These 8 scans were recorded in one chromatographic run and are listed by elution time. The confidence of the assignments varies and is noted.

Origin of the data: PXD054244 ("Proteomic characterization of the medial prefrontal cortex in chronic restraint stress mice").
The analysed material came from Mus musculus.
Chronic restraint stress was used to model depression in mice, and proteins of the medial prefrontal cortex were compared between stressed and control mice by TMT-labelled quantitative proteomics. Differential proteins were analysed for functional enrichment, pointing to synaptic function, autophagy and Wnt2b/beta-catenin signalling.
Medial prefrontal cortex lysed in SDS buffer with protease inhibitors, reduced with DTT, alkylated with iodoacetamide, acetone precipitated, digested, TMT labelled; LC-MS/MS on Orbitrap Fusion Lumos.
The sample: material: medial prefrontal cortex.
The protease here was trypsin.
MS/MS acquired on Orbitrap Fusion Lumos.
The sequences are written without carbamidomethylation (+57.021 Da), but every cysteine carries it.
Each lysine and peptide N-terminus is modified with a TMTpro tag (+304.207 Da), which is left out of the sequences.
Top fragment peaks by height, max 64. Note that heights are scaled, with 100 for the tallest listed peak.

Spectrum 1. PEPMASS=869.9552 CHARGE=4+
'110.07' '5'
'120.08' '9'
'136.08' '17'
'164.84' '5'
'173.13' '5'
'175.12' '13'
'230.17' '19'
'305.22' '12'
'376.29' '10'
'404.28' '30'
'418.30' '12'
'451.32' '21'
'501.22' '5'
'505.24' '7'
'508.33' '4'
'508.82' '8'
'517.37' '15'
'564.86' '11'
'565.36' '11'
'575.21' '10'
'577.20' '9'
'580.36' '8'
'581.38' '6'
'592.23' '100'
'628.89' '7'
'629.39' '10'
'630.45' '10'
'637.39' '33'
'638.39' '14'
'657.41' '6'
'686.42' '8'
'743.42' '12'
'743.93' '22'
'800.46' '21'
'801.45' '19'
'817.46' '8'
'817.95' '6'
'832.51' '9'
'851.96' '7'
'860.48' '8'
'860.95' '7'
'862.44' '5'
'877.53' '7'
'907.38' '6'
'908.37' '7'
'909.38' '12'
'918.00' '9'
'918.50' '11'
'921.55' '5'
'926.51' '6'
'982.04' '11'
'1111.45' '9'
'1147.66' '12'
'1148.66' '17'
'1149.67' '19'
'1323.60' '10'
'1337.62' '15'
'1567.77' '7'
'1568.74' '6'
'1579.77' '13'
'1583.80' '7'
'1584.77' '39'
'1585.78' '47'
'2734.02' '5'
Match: KFMIQGGDFSNQNGTGGESIYGEK
Reliability: highly likely, 90%
Molecular formula: C134[13C]21H241N33[15N]6O48S; Intensity explained: 23%; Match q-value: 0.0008; Organism: Mus musculus
Assignments:
'110.07' '5' <?>
'120.08' '9' <imm(F)>
'136.08' '17' <imm(Y)>
'164.84' '5' <?>
'173.13' '5' <?>
'175.12' '13' <?>
'230.17' '19' <?>
'305.22' '12' <intact tag>
'376.29' '10' <?>
'404.28' '30' <?>
'418.30' '12' <?>
'451.32' '21' <y1>
'501.22' '5' <?>
'505.24' '7' <?>
'508.33' '4' <b3++>
'508.82' '8' <?>
'517.37' '15' <?>
'564.86' '11' <b4++>
'565.36' '11' <b4++ iso1>
'575.21' '10' <?>
'577.20' '9' <?>
'580.36' '8' <y2>
'581.38' '6' <?>
'592.23' '100' <?>
'628.89' '7' <b5++>
'629.39' '10' <b5++ iso1>
'630.45' '10' <?>
'637.39' '33' <y3>
'638.39' '14' <?>
'657.41' '6' <b6++>
'686.42' '8' <?>
'743.42' '12' <b8++>
'743.93' '22' <?>
'800.46' '21' <y4>
'801.45' '19' <?>
'817.46' '8' <?>
'817.95' '6' <?>
'832.51' '9' <?>
'851.96' '7' <b10-NH3++>
'860.48' '8' <b10++>
'860.95' '7' <?>
'862.44' '5' <?>
'877.53' '7' <?>
'907.38' '6' <?>
'908.37' '7' <?>
'909.38' '12' <?>
'918.00' '9' <?>
'918.50' '11' <?>
'921.55' '5' <?>
'926.51' '6' <?>
'982.04' '11' <?>
'1111.45' '9' <?>
'1147.66' '12' <?>
'1148.66' '17' <?>
'1149.67' '19' <?>
'1323.60' '10' <?>
'1337.62' '15' <?>
'1567.77' '7' <?>
'1568.74' '6' <?>
'1579.77' '13' <?>
'1583.80' '7' <?>
'1584.77' '39' <?>
'1585.78' '47' <?>
'2734.02' '5' <?>

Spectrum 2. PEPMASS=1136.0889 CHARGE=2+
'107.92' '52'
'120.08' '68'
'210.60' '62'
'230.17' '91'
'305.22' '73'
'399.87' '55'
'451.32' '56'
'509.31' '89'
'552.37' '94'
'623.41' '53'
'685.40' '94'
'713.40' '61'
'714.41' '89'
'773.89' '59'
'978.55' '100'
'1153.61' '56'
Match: GFGFVCFSSPEEATK
Reliability: highly likely, 90%
Molecular formula: C91[13C]14H157N19[15N]4O30S; Intensity explained: 60%; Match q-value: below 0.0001
Assignments:
'107.92' '52' <?>
'120.08' '68' <imm(F)>
'210.60' '62' <?>
'230.17' '91' <?>
'305.22' '73' <intact tag>
'399.87' '55' <?>
'451.32' '56' <y1>
'509.31' '89' <b2>
'552.37' '94' <y2>
'623.41' '53' <y3>
'685.40' '94' <a4>
'713.40' '61' <b4>
'714.41' '89' <?>
'773.89' '59' <?>
'978.55' '100' <y6>
'1153.61' '56' <?>

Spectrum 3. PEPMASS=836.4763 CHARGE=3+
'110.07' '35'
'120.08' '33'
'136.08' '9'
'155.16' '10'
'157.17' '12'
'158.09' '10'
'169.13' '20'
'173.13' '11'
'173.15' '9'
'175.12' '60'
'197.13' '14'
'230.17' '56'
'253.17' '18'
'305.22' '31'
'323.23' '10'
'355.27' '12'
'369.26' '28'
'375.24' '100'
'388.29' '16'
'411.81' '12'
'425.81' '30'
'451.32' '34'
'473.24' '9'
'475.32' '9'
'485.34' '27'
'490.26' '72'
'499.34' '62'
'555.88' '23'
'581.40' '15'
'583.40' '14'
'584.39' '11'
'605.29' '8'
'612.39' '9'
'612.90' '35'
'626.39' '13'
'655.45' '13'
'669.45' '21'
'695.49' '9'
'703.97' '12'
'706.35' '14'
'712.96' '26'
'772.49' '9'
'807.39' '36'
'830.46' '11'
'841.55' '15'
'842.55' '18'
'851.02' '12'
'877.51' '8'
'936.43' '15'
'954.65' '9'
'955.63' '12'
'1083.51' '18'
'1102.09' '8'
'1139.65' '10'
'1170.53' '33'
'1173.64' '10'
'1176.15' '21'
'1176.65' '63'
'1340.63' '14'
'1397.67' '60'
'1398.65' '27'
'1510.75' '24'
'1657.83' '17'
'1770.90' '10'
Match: KLFIGGLSFETTDDSLR
Reliability: almost certain, 99%
Molecular formula: C101[13C]14H185N23[15N]4O34; Intensity explained: 59%; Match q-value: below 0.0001
Assignments:
'110.07' '35' <?>
'120.08' '33' <imm(F)>
'136.08' '9' <?>
'155.16' '10' <?>
'157.17' '12' <?>
'158.09' '10' <y1-NH3>
'169.13' '20' <?>
'173.13' '11' <?>
'173.15' '9' <?>
'175.12' '60' <y1>
'197.13' '14' <?>
'230.17' '56' <?>
'253.17' '18' <?>
'305.22' '31' <intact tag>
'323.23' '10' <?>
'355.27' '12' <?>
'369.26' '28' <b1++>
'375.24' '100' <y3>
'388.29' '16' <?>
'411.81' '12' <?>
'425.81' '30' <b2++>
'451.32' '34' <?>
'473.24' '9' <y4-NH3>
'475.32' '9' <?>
'485.34' '27' <?>
'490.26' '72' <y4>
'499.34' '62' <b3++>
'555.88' '23' <b4++>
'581.40' '15' <?>
'583.40' '14' <?>
'584.39' '11' <b5++>
'605.29' '8' <y5>
'612.39' '9' <?>
'612.90' '35' <b6++>
'626.39' '13' <?>
'655.45' '13' <?>
'669.45' '21' <b7++>
'695.49' '9' <?>
'703.97' '12' <b8-H2O++>
'706.35' '14' <y6>
'712.96' '26' <b8++>
'772.49' '9' <?>
'807.39' '36' <y7>
'830.46' '11' <precursor-H2O+++>
'841.55' '15' <?>
'842.55' '18' <?>
'851.02' '12' <b10++>
'877.51' '8' <?>
'936.43' '15' <y8>
'954.65' '9' <?>
'955.63' '12' <?>
'1083.51' '18' <y9>
'1102.09' '8' <b15-NH3++>
'1139.65' '10' <?>
'1170.53' '33' <y10>
'1173.64' '10' <?>
'1176.15' '21' <?>
'1176.65' '63' <?>
'1340.63' '14' <y12>
'1397.67' '60' <y13>
'1398.65' '27' <?>
'1510.75' '24' <y14>
'1657.83' '17' <y15>
'1770.90' '10' <y16>

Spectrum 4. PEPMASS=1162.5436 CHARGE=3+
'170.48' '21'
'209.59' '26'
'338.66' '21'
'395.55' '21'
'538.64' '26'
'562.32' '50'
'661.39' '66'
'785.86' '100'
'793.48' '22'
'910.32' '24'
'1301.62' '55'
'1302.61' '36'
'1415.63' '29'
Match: QEVPHDGPMCDLLWSDPEDTTGWGVSPR
Reliability: about even, 60%
Alternatives: something unlisted, about even, 40%
Assignments:
'170.48' '21' <?>
'209.59' '26' <?>
'338.66' '21' <?>
'395.55' '21' <?>
'538.64' '26' <?>
'562.32' '50' <b2>
'661.39' '66' <b3>
'785.86' '100' <b11++>
'793.48' '22' <?>
'910.32' '24' <?>
'1301.62' '55' <y12>
'1302.61' '36' <?>
'1415.63' '29' <?>

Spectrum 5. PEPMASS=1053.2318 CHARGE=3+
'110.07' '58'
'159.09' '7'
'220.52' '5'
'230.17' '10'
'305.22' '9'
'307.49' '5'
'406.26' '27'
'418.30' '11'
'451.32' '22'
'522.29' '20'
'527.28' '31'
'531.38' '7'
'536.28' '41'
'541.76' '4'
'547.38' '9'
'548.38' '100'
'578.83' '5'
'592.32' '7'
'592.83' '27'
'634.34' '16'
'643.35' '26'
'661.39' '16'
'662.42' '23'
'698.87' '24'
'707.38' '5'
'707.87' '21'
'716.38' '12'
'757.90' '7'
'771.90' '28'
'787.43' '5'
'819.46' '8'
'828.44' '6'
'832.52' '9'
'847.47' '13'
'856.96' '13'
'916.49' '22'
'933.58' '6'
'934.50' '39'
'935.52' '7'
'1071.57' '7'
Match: TPGTWSHITEQIGMFSFTGLNPK
Reliability: almost certain, 99%
Molecular formula: C132[13C]14H223N31[15N]4O40S; Intensity explained: 82%; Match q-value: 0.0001; Organism: Mus musculus
Assignments:
'110.07' '58' <imm(H)>
'159.09' '7' <imm(W)>
'220.52' '5' <?>
'230.17' '10' <?>
'305.22' '9' <intact tag>
'307.49' '5' <?>
'406.26' '27' <b1>
'418.30' '11' <?>
'451.32' '22' <y1>
'522.29' '20' <?>
'527.28' '31' <b7-H2O++>
'531.38' '7' <?>
'536.28' '41' <b7++>
'541.76' '4' <?>
'547.38' '9' <?>
'548.38' '100' <y2>
'578.83' '5' <?>
'592.32' '7' <?>
'592.83' '27' <b8++>
'634.34' '16' <b9-H2O++>
'643.35' '26' <b9++>
'661.39' '16' <b4>
'662.42' '23' <y3>
'698.87' '24' <b10-H2O++>
'707.38' '5' <?>
'707.87' '21' <b10++>
'716.38' '12' <?>
'757.90' '7' <?>
'771.90' '28' <b11++>
'787.43' '5' <?>
'819.46' '8' <?>
'828.44' '6' <b12++>
'832.52' '9' <y5>
'847.47' '13' <b5>
'856.96' '13' <b13++>
'916.49' '22' <b6-H2O>
'933.58' '6' <y6>
'934.50' '39' <b6>
'935.52' '7' <?>
'1071.57' '7' <b7>

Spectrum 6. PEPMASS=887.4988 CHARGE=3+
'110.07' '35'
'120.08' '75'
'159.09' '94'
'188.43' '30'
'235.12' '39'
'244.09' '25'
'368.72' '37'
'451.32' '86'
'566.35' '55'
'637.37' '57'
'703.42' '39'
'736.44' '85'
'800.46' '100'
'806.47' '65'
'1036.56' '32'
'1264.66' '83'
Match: ANFVANDLDWLLALPHDK
Reliability: highly likely, 90%
Molecular formula: C111[13C]14H192N26[15N]4O33; Intensity explained: 79%; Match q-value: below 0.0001; Organism: Mus musculus
Assignments:
'110.07' '35' <imm(H)>
'120.08' '75' <imm(F)>
'159.09' '94' <imm(W)>
'188.43' '30' <?>
'235.12' '39' <?>
'244.09' '25' <?>
'368.72' '37' <?>
'451.32' '86' <y1>
'566.35' '55' <y2>
'637.37' '57' <b3>
'703.42' '39' <y3>
'736.44' '85' <b4>
'800.46' '100' <y4>
'806.47' '65' <?>
'1036.56' '32' <b7>
'1264.66' '83' <b9>

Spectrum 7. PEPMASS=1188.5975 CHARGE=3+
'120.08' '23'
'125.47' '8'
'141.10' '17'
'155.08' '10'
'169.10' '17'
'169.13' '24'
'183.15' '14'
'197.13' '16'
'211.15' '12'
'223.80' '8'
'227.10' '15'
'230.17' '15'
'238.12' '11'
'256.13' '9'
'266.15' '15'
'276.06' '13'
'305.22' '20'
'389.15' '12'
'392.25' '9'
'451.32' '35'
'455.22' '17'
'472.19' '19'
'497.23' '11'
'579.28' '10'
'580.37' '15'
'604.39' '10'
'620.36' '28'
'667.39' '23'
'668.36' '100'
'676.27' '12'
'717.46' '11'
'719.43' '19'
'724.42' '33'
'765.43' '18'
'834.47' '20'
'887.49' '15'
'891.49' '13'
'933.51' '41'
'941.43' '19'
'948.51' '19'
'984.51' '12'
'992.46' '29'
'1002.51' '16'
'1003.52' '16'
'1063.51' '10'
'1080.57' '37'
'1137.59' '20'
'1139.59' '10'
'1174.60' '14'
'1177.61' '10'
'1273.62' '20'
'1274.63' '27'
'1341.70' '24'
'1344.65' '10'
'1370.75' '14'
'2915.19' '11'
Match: FSEPPAFGPVCDLLWSDPLEDYGSEK
Reliability: highly likely, 90%
Molecular formula: C151[13C]14H241N31[15N]4O50S; Intensity explained: 49%; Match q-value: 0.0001; Organism: Mus musculus
Assignments:
'120.08' '23' <imm(F)>
'125.47' '8' <?>
'141.10' '17' <?>
'155.08' '10' <?>
'169.10' '17' <?>
'169.13' '24' <?>
'183.15' '14' <?>
'197.13' '16' <?>
'211.15' '12' <?>
'223.80' '8' <?>
'227.10' '15' <?>
'230.17' '15' <?>
'238.12' '11' <?>
'256.13' '9' <?>
'266.15' '15' <int PPA>
'276.06' '13' <?>
'305.22' '20' <intact tag>
'389.15' '12' <int CDL>
'392.25' '9' <?>
'451.32' '35' <y1>
'455.22' '17' <int DPLE>
'472.19' '19' <int PVCD>
'497.23' '11' <?>
'579.28' '10' <?>
'580.37' '15' <y2>
'604.39' '10' <?>
'620.36' '28' <?>
'667.39' '23' <y3>
'668.36' '100' <b3>
'676.27' '12' <?>
'717.46' '11' <?>
'719.43' '19' <?>
'724.42' '33' <y4>
'765.43' '18' <b4>
'834.47' '20' <?>
'887.49' '15' <y5>
'891.49' '13' <?>
'933.51' '41' <b6>
'941.43' '19' <?>
'948.51' '19' <?>
'984.51' '12' <y6-H2O>
'992.46' '29' <?>
'1002.51' '16' <y6>
'1003.52' '16' <y6 iso1>
'1063.51' '10' <?>
'1080.57' '37' <b7>
'1137.59' '20' <b8>
'1139.59' '10' <?>
'1174.60' '14' <?>
'1177.61' '10' <?>
'1273.62' '20' <?>
'1274.63' '27' <?>
'1341.70' '24' <y9>
'1344.65' '10' <?>
'1370.75' '14' <?>
'2915.19' '11' <?>

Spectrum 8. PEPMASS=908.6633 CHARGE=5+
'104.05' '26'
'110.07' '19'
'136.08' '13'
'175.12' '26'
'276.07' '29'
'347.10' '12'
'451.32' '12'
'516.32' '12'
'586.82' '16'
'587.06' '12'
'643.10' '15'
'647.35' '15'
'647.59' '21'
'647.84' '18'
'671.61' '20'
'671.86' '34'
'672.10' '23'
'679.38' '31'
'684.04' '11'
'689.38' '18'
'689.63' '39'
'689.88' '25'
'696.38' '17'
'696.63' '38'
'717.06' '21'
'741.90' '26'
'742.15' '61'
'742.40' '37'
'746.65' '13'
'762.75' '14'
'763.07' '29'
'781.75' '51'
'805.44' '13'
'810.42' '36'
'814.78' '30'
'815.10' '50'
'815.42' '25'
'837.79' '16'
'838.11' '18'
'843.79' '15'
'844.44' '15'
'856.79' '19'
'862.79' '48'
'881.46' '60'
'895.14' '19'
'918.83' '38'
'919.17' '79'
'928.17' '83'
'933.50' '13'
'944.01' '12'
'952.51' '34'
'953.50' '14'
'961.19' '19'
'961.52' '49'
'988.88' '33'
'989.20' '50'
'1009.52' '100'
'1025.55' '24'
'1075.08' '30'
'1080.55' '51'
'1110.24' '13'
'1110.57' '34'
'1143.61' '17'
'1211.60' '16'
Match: IRDEDKESTFGYVHGVSGPVVTACDMAGAAMYELVR
Reliability: almost certain, 99%
Molecular formula: C185[13C]14H314N48[15N]4O62S3; Intensity explained: 50%; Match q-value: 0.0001; Organism: Mus musculus
Assignments:
'104.05' '26' <imm(M)>
'110.07' '19' <imm(H)>
'136.08' '13' <imm(Y)>
'175.12' '26' <y1>
'276.07' '29' <int CD>
'347.10' '12' <int ACD>
'451.32' '12' <?>
'516.32' '12' <y4>
'586.82' '16' <?>
'587.06' '12' <?>
'643.10' '15' <?>
'647.35' '15' <?>
'647.59' '21' <?>
'647.84' '18' <?>
'671.61' '20' <?>
'671.86' '34' <?>
'672.10' '23' <?>
'679.38' '31' <y5>
'684.04' '11' <b12+++>
'689.38' '18' <?>
'689.63' '39' <?>
'689.88' '25' <?>
'696.38' '17' <?>
'696.63' '38' <?>
'717.06' '21' <b13+++>
'741.90' '26' <?>
'742.15' '61' <?>
'742.40' '37' <?>
'746.65' '13' <?>
'762.75' '14' <?>
'763.07' '29' <?>
'781.75' '51' <b15+++>
'805.44' '13' <?>
'810.42' '36' <y6>
'814.78' '30' <b16+++>
'815.10' '50' <?>
'815.42' '25' <?>
'837.79' '16' <?>
'838.11' '18' <?>
'843.79' '15' <b17+++>
'844.44' '15' <?>
'856.79' '19' <?>
'862.79' '48' <b18+++>
'881.46' '60' <y7>
'895.14' '19' <b19+++>
'918.83' '38' <?>
'919.17' '79' <?>
'928.17' '83' <b20+++>
'933.50' '13' <b5>
'944.01' '12' <b11++>
'952.51' '34' <?>
'953.50' '14' <?>
'961.19' '19' <b21+++>
'961.52' '49' <b21+++ iso1>
'988.88' '33' <?>
'989.20' '50' <?>
'1009.52' '100' <y9>
'1025.55' '24' <b12++>
'1075.08' '30' <b13++>
'1080.55' '51' <y10>
'1110.24' '13' <b25+++>
'1110.57' '34' <b25+++ iso1>
'1143.61' '17' <b14++>
'1211.60' '16' <y11>